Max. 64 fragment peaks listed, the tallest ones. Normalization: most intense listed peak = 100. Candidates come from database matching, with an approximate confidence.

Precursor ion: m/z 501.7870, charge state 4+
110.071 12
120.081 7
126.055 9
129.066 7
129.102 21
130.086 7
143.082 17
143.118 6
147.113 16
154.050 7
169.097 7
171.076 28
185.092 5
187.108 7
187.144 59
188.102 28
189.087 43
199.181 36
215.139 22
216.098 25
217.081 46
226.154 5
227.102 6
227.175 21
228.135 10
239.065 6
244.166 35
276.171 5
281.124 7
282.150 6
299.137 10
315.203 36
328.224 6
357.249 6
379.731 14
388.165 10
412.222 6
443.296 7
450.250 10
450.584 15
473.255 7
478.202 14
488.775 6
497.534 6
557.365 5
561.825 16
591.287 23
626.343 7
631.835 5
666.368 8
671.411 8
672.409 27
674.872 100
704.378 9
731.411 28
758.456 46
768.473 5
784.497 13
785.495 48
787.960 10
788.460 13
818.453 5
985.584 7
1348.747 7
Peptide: NTTIIIPEHNIPAFKPAK
Posterior probability: 0.98
PTMs: none | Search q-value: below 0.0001
Peak identities:
110.071 12 Imm-H
120.081 7 Imm-F
126.055 9 n/a
129.066 7 n/a
129.102 21 y1-H2O
130.086 7 y1-NH3
143.082 17 n/a
143.118 6 n/a
147.113 16 y1
154.050 7 n/a
169.097 7 n/a
171.076 28 n/a
185.092 5 n/a
187.108 7 n/a
187.144 59 n/a
188.102 28 a2
189.087 43 n/a
199.181 36 n/a
215.139 22 n/a
216.098 25 b2
217.081 46 n/a
226.154 5 n/a
227.102 6 n/a
227.175 21 n/a
228.135 10 n/a
239.065 6 n/a
244.166 35 n/a
276.171 5 n/a
281.124 7 n/a
282.150 6 n/a
299.137 10 b3-H2O
315.203 36 y3
328.224 6 TII internal
357.249 6 n/a
379.731 14 y7++
388.165 10 n/a
412.222 6 b4-H2O
443.296 7 y4
450.250 10 y12+++
450.584 15 y12+++ isotope
473.255 7 n/a
478.202 14 PEHN internal
488.775 6 n/a
497.534 6 prec-NH3++++
557.365 5 n/a
561.825 16 y10++
591.287 23 PEHNI internal
626.343 7 y11++
631.835 5 n/a
666.368 8 n/a
671.411 8 n/a
672.409 27 n/a
674.872 100 y12++
704.378 9 n/a
731.411 28 y13++
758.456 46 y7
768.473 5 n/a
784.497 13 n/a
785.495 48 n/a
787.960 10 y14++
788.460 13 y14++ isotope
818.453 5 n/a
985.584 7 y9
1348.747 7 y12
Further peaks fit a co-eluting peptide: SELNSLLPK [z=2] - b2 at 217.081; y2 at 244.166; y3 at 357.249; y5 at 557.365; y6 at 671.411; y7 at 784.497

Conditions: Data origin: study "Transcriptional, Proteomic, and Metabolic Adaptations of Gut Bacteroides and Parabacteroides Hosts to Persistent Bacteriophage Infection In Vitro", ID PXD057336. Enzyme: trypsin. Acquisition: HCD on Orbitrap Exploris 480.